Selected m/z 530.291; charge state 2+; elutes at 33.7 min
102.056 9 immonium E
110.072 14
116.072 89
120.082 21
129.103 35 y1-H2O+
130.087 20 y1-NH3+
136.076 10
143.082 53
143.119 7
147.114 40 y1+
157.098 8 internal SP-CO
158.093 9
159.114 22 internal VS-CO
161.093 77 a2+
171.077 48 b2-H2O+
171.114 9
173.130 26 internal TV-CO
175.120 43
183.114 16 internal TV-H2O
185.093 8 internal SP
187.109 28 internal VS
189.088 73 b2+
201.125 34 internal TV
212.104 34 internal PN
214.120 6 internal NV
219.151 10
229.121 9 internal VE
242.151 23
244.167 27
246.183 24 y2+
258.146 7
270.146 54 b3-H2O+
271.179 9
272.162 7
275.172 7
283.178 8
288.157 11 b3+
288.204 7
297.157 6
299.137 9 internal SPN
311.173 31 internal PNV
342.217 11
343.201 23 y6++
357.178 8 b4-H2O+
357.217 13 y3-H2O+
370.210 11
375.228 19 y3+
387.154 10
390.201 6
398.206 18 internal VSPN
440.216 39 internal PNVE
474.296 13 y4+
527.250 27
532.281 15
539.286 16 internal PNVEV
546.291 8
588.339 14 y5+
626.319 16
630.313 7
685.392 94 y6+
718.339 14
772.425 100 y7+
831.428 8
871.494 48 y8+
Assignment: STVSPNVEVK - 0.99
Cleavages seen: 8 of 9
Precursor neutral mass: 1058.567 Da
Order not shown by the fragments: S1-T2

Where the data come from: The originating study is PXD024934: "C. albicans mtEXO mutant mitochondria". The origin of the sample is Candida albicans. Sample details: material: isolated mitochondria; extract: FASP trypsin digest. Protease for the digest: trypsin. Measured on LTQ Orbitrap Elite (HCD).